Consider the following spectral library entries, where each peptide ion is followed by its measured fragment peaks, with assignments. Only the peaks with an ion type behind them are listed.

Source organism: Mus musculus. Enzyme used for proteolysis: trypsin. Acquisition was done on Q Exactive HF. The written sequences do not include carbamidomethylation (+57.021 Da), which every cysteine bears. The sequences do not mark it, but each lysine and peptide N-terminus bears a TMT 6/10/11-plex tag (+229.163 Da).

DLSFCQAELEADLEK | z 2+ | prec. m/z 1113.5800
1422.679;6 b10
1246.673;7 y9
1180.553;23 b8
1051.509;17 b7
1046.595;11 y7
980.473;23 b6
952.478;9 a6
933.511;11 y6
852.414;19 b5
824.419;16 a5
804.468;18 y5
733.430;11 y4
692.383;21 b4
674.372;8 b4-H2O
664.388;18 a4
618.404;45 y3
545.314;44 b3
527.304;10 b3-H2O
517.319;12 a3
505.319;20 y2
458.282;31 b2
430.287;21 a2
376.276;54 y1
345.197;90 b1
289.097;7 int. CQ
230.171;100 whole tag
120.081;6 imm. F
Assignment confidence: high, 99%

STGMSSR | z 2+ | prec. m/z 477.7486
693.346;9 b5
665.351;6 a5
606.313;16 b4
578.319;12 a4
537.245;7 y5
475.271;26 b3
468.743;6 precursor-H2O²⁺
245.125;8 y2-NH3
230.170;100 whole tag
175.119;65 y1
158.093;31 y1-NH3
112.087;22 imm. R-NH3
104.054;10 imm. M
Assignment confidence: high, 99%

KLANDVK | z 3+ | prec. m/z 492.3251
1000.615;7 b5
888.537;7 y6
775.451;8 y5
704.416;8 y4
590.373;6 y3
587.429;7 b1
500.813;31 b5²⁺
475.345;25 y2
386.281;4 b3²⁺
376.277;31 y1
350.760;5 b2²⁺
294.218;12 b1²⁺
230.171;100 whole tag
Assignment confidence: high, 99%

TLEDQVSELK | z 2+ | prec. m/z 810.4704
1289.712;5 y9
1244.657;8 b9
1176.634;4 y8
1131.576;12 b8
1113.562;6 b8-H2O
1103.579;5 a8
1047.587;10 y7
1002.532;9 b7
984.521;5 b7-H2O
932.563;16 y6
915.508;19 b6
887.508;8 a6
816.431;42 b5
804.506;11 y5
788.438;14 a5
705.441;33 y4
688.373;85 b4
618.402;11 y3
573.346;22 b3
545.350;9 a3
489.361;31 y2
444.302;20 b2
426.292;5 b2-H2O
416.308;10 a2
376.276;43 y1
331.218;41 b1
303.223;20 a1
244.093;5 int. DQ
230.171;100 whole tag
Assignment confidence: high, 99%